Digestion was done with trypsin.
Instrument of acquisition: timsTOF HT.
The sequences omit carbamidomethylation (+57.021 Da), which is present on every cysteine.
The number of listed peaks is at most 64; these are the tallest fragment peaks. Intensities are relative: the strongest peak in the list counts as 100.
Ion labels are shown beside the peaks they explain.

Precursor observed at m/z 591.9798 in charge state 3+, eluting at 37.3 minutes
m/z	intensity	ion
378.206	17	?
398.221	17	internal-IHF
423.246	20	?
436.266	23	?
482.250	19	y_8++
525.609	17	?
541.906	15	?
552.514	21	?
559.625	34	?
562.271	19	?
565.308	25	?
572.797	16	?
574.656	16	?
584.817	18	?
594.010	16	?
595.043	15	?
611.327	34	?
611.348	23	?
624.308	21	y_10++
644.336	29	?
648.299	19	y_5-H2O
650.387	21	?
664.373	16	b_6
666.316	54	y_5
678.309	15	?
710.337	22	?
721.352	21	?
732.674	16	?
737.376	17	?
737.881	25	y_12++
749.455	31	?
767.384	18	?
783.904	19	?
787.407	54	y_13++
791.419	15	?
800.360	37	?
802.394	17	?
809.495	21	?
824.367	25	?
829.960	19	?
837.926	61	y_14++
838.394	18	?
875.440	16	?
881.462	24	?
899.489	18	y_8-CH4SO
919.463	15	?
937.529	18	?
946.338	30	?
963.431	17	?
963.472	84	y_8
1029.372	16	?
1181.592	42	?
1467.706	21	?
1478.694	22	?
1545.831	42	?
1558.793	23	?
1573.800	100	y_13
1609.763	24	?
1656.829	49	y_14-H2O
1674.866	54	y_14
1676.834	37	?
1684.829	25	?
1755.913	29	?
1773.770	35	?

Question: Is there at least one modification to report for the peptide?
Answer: Yes, report oxidation on M13.

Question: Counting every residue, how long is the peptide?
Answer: 15 residues in total.

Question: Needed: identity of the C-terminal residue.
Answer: Lysine [K].

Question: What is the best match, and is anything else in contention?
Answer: VTVNIHFPTVEDM[Oxidation]KK (prob. 0.99)